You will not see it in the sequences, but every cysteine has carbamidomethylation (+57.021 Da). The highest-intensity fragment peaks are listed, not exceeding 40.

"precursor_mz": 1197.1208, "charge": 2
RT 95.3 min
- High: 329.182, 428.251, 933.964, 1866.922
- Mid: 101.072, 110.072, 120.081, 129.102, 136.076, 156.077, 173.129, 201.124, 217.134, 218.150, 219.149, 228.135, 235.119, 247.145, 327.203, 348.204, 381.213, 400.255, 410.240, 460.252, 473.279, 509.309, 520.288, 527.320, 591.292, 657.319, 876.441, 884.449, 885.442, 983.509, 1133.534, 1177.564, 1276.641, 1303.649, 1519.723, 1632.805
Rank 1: TVQVVPHITDAVQEWVMNQAK (0.99)
PTMs: none; Elemental formula: C106H169N29O32S; Explained intensity: 75%; Bonds covered: 13 of 20; Species: Homo sapiens; Precursor neutral mass: 2392.227 Da
Ion assignments: 101.072 imm. Q, 110.072 imm. H, 129.102 y1-H2O, 173.129 a2, 201.124 b2, 218.150 y2, 228.135 internal VQ, 235.119 internal PH, 327.203 internal VQV, 329.182 b3, 348.204 internal PHI, 400.255 a4, 410.240 b4-H2O, 428.251 b4, 460.252 y4, 509.309 b5-H2O, 527.320 b5, 591.292 y5, 876.441 y7, 885.442 y15²⁺, 933.964 y16²⁺, 1133.534 y9, 1303.649 y11, 1519.723 y13, 1632.805 y14, 1866.922 y16

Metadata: The origin of the sample is Homo sapiens. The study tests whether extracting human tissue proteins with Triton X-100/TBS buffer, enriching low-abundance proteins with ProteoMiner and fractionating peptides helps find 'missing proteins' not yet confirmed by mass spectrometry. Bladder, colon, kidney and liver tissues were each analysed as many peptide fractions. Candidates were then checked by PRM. Experimental condition: material: kidney tissue; method: LC-MS/MS, Q Exactive HF. The proteins were cleaved with trypsin. The technique used to fragment the peptides was HCD.